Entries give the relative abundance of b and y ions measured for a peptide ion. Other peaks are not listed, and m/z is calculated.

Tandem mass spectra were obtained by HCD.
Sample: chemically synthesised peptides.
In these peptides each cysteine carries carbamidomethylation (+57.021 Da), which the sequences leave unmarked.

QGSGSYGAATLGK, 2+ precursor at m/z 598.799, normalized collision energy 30
147.113 45 y1
186.087 35 b2
204.134 61 y2
273.119 20 b3
317.218 26 y3
330.141 8 b4
418.266 25 y4
489.303 22 y5
506.259 9 y11^2
560.340 18 y6
617.362 100 y7
780.425 71 y8
867.457 46 y9
924.479 68 y10
1011.511 19 y11
1068.532 17 y12

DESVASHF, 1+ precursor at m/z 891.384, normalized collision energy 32
245.077 15 b2
303.145 100 y2
332.109 21 b3
390.177 49 y3
431.177 8 b4
461.214 32 y4
502.214 9 b5
560.283 9 y5
589.246 7 b6
647.315 9 y6
726.305 14 b7
776.357 7 y7

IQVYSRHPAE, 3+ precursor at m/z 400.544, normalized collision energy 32
148.060 25 y1
219.098 22 y2
242.150 19 b2
316.150 61 y3
430.206 12 y7^2
453.209 5 y4
479.741 9 y8^2
609.310 8 y5
696.342 56 y6
747.415 8 b6
859.406 100 y7
958.474 9 y8

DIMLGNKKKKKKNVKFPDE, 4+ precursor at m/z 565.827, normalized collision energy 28
148.060 5 y1
229.118 10 b2
360.140 4 y3
488.759 1 y8^2
507.209 1 y4
552.806 1 y9^2
585.366 2 b15^3
596.688 14 y15^3
616.854 1 y10^2
634.383 28 y16^3
634.389 28 b16^3
666.740 2 b17^3
678.063 100 y17^3
680.901 1 y11^2
744.948 1 y12^2
848.415 1 y7
894.528 3 y15^2
951.070 1 y16^2
951.079 1 b16^2
976.510 1 y8

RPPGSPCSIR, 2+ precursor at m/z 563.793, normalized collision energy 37
175.119 78 y1
254.161 3 b2
288.203 5 y2
296.664 8 b6^2
316.663 4 y5^2
376.679 3 b7^2
408.235 4 b4
437.216 21 y8^2
476.737 5 b9^2
485.742 54 y9^2
495.267 19 b5
632.318 14 y5
719.350 5 y6
752.351 10 b7
776.372 24 y7
839.383 31 b8
873.425 59 y8
952.467 25 b9
970.477 100 y9

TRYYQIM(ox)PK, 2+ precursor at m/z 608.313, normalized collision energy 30
147.113 9 y1
244.166 100 y2
258.156 5 b2
356.674 11 b5^2
391.201 13 y3
413.216 6 b6^2
421.219 1 b3
486.734 3 b7^2
504.285 2 y4
557.789 2 y8^2
584.283 5 b4
632.344 2 y5
712.341 27 b5
795.407 3 y6
825.425 35 b6
958.470 5 y7
972.461 65 b7

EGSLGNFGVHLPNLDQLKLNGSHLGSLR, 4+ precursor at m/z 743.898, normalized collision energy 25
175.119 5 y1
187.071 7 b2
274.103 15 b3
341.703 2 y6^2
387.187 3 b4
432.257 13 y4
432.258 13 y12^3
444.209 2 b5
474.944 2 y13^3
527.294 8 y10^2
545.341 10 y5
556.280 2 b11^2
591.341 8 y11^2
621.346 21 y17^3
659.041 4 y18^3
682.399 4 y6
704.727 16 y19^3
711.912 12 y13^2
716.380 3 b20^3
735.387 69 b21^3
737.750 7 y20^3
756.757 37 y21^3
769.426 10 y14^2
769.432 10 y7
805.780 30 y22^3
825.968 4 y15^2
826.453 9 y8
839.913 2 b16^2
843.794 28 y23^3
862.802 100 y24^3
866.786 4 b25^3
900.496 18 y25^3
929.507 14 y26^3
931.516 45 y17^2
940.496 8 y9
948.514 6 y27^3
988.058 7 y18^2
998.469 2 b10
1053.580 6 y10
1056.587 6 y19^2
1111.553 4 b11

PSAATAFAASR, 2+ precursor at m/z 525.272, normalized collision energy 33
175.119 12 y1
185.092 75 b2
256.129 77 b3
262.151 5 y2
276.150 1 y5^2
311.669 1 y6^2
327.166 41 b4
333.188 11 y3
362.193 1 y7^2
397.711 1 y8^2
404.225 25 y4
428.214 7 b5
433.230 1 y9^2
476.746 1 y10^2
499.251 5 b6
551.294 50 y5
622.331 59 y6
646.320 1 b7
717.357 1 b8
723.378 85 y7
788.394 1 b9
794.416 56 y8
865.453 77 y9
875.426 1 b10
952.485 100 y10

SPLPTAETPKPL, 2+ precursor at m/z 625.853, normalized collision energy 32
132.102 1 y1
185.092 50 b2
229.155 79 y2
298.176 25 b3
357.250 4 y3
395.229 3 b4
454.302 22 y4
477.269 41 y9^2
496.277 1 b5
533.811 7 y10^2
555.350 8 y5
560.306 1 b11^2
567.314 3 b6
582.337 2 y11^2
684.393 5 y6
696.356 4 b7
755.430 12 y7
797.404 6 b8
856.477 14 y8
894.457 1 b9
953.530 100 y9
1022.552 4 b10
1066.614 11 y10
1163.667 1 y11

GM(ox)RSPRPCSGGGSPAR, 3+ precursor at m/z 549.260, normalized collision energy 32
175.119 84 y1
351.179 27 b6^2
361.165 11 b3
473.214 41 y10^2
599.791 78 y12^2
601.305 48 y7
608.769 13 b12^2
643.307 100 y13^2
652.285 44 b13^2
688.337 36 y8
736.330 52 b15^2
945.421 38 y10